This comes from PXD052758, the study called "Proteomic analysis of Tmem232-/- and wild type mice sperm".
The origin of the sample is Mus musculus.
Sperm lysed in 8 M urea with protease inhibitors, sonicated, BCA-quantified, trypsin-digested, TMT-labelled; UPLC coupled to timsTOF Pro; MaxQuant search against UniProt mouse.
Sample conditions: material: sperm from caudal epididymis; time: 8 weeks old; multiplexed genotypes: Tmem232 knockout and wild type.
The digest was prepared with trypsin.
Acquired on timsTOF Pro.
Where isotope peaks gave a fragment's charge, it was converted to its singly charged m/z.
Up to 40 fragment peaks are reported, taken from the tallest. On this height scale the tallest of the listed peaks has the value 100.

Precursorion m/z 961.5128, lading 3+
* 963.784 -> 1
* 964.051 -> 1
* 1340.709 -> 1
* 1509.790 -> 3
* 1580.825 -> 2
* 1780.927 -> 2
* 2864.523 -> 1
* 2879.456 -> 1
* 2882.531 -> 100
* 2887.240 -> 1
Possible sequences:
  SRPHENVVVSPHGIASILGMLQLGADGK [60%]
Observed mass: 2881.517 Da
Identified fragments: 1509.79 (b14), 1580.83 (b15), 1780.93 (b17), 2882.53 (parent)